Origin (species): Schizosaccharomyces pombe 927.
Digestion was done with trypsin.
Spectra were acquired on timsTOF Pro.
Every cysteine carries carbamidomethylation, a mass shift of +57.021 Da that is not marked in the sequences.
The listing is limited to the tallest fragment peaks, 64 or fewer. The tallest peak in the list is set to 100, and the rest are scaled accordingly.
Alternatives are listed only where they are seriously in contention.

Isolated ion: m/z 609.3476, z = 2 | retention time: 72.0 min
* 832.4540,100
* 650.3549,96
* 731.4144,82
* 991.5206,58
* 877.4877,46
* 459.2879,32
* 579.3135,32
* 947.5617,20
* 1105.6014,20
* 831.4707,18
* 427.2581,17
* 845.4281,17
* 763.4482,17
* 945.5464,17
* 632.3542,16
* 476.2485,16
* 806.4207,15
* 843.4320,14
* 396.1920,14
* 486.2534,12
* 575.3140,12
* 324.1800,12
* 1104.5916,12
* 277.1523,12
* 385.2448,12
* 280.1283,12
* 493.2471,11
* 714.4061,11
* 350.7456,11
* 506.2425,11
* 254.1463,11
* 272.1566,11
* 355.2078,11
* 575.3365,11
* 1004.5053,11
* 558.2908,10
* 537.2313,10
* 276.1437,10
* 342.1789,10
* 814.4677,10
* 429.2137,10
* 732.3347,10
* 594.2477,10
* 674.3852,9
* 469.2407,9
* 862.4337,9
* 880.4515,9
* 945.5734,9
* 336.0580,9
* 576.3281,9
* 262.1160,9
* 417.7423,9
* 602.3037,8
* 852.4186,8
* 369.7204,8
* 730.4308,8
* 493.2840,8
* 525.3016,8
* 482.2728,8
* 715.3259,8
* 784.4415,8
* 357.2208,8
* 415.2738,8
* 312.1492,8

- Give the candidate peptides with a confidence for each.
  ILNNLASTMLK
Probability correct: 95%

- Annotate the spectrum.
  y6: 650.35
y9: 991.52
y8: 877.49
y5: 579.31
y7: 763.45
y6-H2O: 632.35
y10: 1104.59
internal LNN: 342.18
Probably co-isolated: ASLLTGVDTLAR, charge 2, m/z 608.85; its peaks: b4 385.24, y5 575.31, y6 674.39, y8 832.45